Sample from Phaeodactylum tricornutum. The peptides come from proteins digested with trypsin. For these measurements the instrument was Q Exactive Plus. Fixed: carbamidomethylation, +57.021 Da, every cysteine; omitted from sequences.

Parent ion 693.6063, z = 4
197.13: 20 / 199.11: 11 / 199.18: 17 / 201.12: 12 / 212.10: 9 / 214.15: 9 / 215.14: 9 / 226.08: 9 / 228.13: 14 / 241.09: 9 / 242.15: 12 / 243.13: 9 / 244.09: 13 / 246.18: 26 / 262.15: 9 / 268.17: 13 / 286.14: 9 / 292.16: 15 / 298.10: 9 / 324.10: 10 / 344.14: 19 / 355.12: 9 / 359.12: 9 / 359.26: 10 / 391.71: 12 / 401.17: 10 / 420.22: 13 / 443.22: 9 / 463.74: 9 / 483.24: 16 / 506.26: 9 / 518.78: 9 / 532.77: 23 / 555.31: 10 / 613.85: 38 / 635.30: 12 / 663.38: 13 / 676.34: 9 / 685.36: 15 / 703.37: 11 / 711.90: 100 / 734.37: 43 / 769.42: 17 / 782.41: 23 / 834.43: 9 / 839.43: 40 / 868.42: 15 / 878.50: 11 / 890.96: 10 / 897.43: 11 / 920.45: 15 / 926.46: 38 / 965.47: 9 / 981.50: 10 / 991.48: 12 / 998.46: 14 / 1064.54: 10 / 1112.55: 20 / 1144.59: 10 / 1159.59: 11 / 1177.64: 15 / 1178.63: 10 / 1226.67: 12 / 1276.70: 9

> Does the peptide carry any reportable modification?
Nope.

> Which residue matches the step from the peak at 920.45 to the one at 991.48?
The gap amounts to 71.03; the matching residue is alanine (A) at residue mass 71.04.

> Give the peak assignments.
- 246.18: y2
- 359.26: y3
- 1226.67: y12
- 613.85: y12(2+)
- 663.38: y13(2+)
- 711.90: y14(2+)
- 769.42: y15(2+)
- 890.96: y17(2+)
- 926.46: y18(2+)
- 292.16: b2
- 506.26: b4
- 635.30: b5
- 734.37: b6
- 920.45: b7
- 991.48: b8
- 344.14: internal VDE
- 359.12: internal NED
- 443.22: internal VDEV

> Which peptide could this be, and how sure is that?
YKVDEVWANEDPVSGARPGENVLVK 99%

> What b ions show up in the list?
b2, b4, b5, b6, b7 and b8.

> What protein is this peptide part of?
Tr-type G domain-containing protein (PTTT1_LOCUS52612, A0A8J9TNN1), residues 289 to 313.

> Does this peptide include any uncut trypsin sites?
1 (after K2).

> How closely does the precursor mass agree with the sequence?
Using the theoretical m/z of 693.6054, one obtains an error of +1.3 ppm.